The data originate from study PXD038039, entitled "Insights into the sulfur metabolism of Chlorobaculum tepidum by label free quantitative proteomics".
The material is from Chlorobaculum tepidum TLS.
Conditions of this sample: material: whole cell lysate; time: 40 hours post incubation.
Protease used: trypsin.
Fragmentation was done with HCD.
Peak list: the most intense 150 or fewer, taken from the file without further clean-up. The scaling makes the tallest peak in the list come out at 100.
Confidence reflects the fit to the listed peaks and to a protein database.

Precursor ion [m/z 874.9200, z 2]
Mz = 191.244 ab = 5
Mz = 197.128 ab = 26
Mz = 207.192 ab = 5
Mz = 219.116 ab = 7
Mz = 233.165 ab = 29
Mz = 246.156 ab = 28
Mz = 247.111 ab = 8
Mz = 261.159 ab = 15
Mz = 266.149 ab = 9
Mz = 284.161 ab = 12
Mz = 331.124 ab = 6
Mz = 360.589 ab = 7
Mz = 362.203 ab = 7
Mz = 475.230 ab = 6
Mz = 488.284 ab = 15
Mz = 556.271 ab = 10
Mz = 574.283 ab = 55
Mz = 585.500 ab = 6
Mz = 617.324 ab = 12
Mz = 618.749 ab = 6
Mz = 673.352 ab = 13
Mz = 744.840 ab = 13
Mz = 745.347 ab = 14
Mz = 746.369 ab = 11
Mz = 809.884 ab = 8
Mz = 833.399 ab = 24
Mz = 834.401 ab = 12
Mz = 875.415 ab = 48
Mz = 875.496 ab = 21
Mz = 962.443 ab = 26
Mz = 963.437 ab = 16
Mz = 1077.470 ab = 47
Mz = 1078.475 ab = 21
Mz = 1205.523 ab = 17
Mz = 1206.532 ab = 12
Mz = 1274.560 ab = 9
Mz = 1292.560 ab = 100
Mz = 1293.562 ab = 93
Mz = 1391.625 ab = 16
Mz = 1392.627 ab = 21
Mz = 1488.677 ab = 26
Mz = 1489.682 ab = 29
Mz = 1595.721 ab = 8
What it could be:
1. LFPVSQDESEEIEAR, almost certain, 99%
Precursor error: -0.6 ppm | Matched intensity: 73% | Backbone bonds with an ion: 11 of 14 | Protein: Protein translocase subunit SecA (secA, Q8KD18) | Protein's organism: Chlorobaculum tepidum | Stretches of unproven order: L1-F2, I12-E13, A14-R15
Fragment ions: int. PV 197.128, a(2) 233.165, y(2) 246.156, b(2) 261.159, int. PVS-18 266.149, int. PVS 284.161, int. SQD 331.124, y(4) 488.284, y(5) 617.324, y(13)(2+) 744.840, y(13)(2+) 13C 745.347, y(6) 746.369, y(7) 833.399, y(7) 13C 834.401, y(8) 962.443, y(9) 1077.470, y(9) 13C 1078.475, y(10) 1205.523, y(10) 13C 1206.532, y(11)-18 1274.560, y(11) 1292.560, y(11) 13C 1293.562, y(12) 1391.625, y(12) 13C 1392.627, y(13) 1488.677, y(13) 13C 1489.682